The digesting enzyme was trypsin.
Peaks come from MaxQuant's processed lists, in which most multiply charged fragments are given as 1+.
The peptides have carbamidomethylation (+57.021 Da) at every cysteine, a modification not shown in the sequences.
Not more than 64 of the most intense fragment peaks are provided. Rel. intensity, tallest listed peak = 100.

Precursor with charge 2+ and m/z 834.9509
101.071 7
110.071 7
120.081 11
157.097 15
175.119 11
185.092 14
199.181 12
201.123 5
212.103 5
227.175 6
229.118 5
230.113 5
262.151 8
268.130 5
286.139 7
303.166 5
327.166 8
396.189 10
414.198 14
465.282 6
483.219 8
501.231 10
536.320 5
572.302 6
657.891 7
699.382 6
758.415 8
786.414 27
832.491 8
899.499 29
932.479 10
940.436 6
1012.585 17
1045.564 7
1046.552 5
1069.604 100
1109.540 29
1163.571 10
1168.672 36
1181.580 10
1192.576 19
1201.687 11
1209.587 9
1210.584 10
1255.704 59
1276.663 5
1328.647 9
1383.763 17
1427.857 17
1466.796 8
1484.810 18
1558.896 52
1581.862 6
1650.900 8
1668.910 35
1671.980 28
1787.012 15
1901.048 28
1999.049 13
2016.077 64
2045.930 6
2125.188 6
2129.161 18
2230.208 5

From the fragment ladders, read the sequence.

Precursor m/z = 834.9509, charge = 2+, neutral mass = 1667.887 Da.

y series, C-terminal residue first, counted from water plus a proton (19.018):
y1 175.119: +156.101 = R
y 536.320: +361.201 = a gap that this step does not resolve
y 699.382: +163.062 = Y
y 786.414: +87.032 = S
y 899.499: +113.085 = L/I
y 1012.585: +113.086 = L/I
y 1069.604: +57.019 = G
y 1168.672: +99.068 = V
y 1255.704: +87.032 = S
y 1383.763: +128.059 = Q
y 1484.810: +101.047 = T
y 1581.862: +97.052 = P
Delta (MH+ - last y): 87.03 = S

Starting from a proton (1.007), the b series reads from the N-terminus:
b2 185.092: +184.085 = maybe P + S; order not shown
b3 286.139: +101.047 = T
b4 414.198: +128.059 = Q
b5 501.231: +87.033 = S

That gives SPTQSVGLLSY[gap 361.201]R; these steps do not settle the rest. Any L could be I.

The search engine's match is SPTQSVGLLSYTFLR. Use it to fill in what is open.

TFL weighs 361.200, for the gap of 361.201.
The whole peptide comes to 1667.888 Da, against 1667.887 measured.

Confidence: 0.99
Assigned peaks: 175.119 y(1); 536.320 y(4); 699.382 y(5); 786.414 y(6); 899.499 y(7); 1012.585 y(8); 1069.604 y(9); 1168.672 y(10); 1255.704 y(11); 1383.763 y(12); 1484.810 y(13); 1581.862 y(14); 185.092 b(2); 286.139 b(3); 414.198 b(4); 501.231 b(5); 1466.796 y(13)-H2O; 268.130 b(3)-H2O; 396.189 b(4)-H2O; 483.219 b(5)-H2O; 157.097 a(2); 199.181 LL-CO internal; 201.123 LS internal; 212.103 TQ-H2O internal; 227.175 LL internal; 230.113 TQ internal; 327.166 PTQ internal; 101.071 Imm-Q; 120.081 Imm-F